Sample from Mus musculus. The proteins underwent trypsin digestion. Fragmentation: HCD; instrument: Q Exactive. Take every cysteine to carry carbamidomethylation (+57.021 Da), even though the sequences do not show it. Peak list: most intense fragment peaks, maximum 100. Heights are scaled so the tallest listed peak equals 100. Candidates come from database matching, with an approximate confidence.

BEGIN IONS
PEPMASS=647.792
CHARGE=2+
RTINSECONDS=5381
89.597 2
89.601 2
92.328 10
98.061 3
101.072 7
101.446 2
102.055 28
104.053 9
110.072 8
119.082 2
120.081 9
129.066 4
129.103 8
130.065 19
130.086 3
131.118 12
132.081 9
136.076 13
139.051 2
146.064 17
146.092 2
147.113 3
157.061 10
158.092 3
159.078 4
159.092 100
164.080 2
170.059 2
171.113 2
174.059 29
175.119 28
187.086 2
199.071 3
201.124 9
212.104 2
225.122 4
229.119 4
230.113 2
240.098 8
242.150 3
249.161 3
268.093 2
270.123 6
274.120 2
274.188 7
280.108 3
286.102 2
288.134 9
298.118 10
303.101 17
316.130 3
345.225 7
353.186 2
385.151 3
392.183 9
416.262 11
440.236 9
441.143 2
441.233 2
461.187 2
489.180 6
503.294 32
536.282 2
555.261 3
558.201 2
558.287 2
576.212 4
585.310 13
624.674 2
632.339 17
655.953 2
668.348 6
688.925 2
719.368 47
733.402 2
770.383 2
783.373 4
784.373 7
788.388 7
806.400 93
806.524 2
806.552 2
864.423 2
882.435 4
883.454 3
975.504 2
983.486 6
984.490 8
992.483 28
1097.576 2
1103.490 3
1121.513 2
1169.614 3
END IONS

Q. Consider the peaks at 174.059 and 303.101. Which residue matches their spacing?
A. The separation is 129.042, consistent with glutamate (E) at residue mass 129.043.

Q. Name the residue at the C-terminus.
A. Arginine (R)

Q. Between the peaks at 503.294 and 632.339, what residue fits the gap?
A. Subtraction gives 129.045, which matches the residue mass of glutamate (E) (129.043).

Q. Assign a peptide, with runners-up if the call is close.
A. [Acetyl]-MEWSSESAAVR (confidence 0.99)

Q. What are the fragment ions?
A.
- 102.055: immonium E
- 104.053: immonium M
- 146.064: a(1)
- 158.092: y(1)-NH3
- 159.092: immonium W
- 171.113: internal-AV
- 174.059: b(1)
- 175.119: y(1)
- 212.104: internal-SAA-H2O
- 230.113: internal-SAA
- 242.150: internal-AAV
- 274.120: internal-WS
- 274.188: y(2)
- 288.134: internal-EW-CO
- 298.118: internal-EW-H2O
- 303.101: b(2)
- 316.130: internal-EW
- 345.225: y(3)
- 416.262: y(4)
- 461.187: a(3)
- 489.180: b(3)
- 503.294: y(5)
- 558.201: b(4)-H2O
- 576.212: b(4)
- 632.339: y(6)
- 719.368: y(7)
- 788.388: y(8)-H2O
- 806.400: y(8)
- 992.483: y(9)
- 1121.513: y(10)

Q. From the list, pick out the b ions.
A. b1, b2, b3 and b4.

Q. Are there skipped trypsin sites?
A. Missed cleavages: none.